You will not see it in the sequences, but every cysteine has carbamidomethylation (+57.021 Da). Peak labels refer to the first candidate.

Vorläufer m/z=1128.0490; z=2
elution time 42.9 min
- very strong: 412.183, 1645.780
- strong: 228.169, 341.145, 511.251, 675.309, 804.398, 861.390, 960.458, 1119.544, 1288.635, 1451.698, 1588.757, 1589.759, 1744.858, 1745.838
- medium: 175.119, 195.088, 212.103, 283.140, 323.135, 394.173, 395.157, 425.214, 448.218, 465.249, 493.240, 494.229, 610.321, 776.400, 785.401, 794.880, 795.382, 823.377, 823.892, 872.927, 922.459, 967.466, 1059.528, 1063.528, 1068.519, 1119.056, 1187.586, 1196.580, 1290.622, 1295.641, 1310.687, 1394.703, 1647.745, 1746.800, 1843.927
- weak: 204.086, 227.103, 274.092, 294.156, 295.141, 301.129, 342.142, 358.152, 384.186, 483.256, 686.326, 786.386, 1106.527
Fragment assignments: y1 175.119, internal-GH 195.088, internal-PN 212.103, b2 227.103, internal-PNA 283.140, internal-VGH 294.156, internal-HY 301.129, b3-H2O 323.135, b3 341.145, internal-GHY 358.152, a4 384.186, b4-H2O 394.173, b4-NH3 395.157, b4 412.183, y3 425.214, a5 483.256, b5-H2O 493.240, b5-NH3 494.229, b5 511.251, b6 610.321, y5 675.309, b8-H2O 786.386, y12 2+ 794.880, y12 2+ iso1 795.382, b8 804.398, y6 861.390, y14 2+ 872.927, y15 2+ 922.459, y7 960.458, b9 967.466, y8 1059.528, y18 2+ 1063.528, b10 1068.519, prec-NH3 2+ 1119.544, y9 1187.586, b11 1196.580, y10 1288.635, b12 1295.641, b13 1394.703, y11 1451.698, y12 1588.757, y12 iso1 1589.759, y13 1645.780, y14 1744.858, y15 1843.927
First choice: [Formyl]-TPNAVVGHYTQVVWYSSYR
Assignment confidence: low
Other contenders: T[Formyl]PNAVVGHYTQVVWYSSYR [low]
Localization is not certain.
Neutral mass: 2254.083 Da

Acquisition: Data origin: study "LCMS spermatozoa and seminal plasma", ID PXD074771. The biological material was derived from Equus caballus. Ejaculates separated into seminal plasma and sperm pellet; proteins digested and analysed by Vanquish nanoLC with Orbitrap Exploris 240 in DDA mode; Sequest HT search against horse UniProt proteome, 1% FDR. Sample conditions: material: spermatozoa (semen pellet). The proteins had been digested by trypsin. Peptide fragmentation: HCD.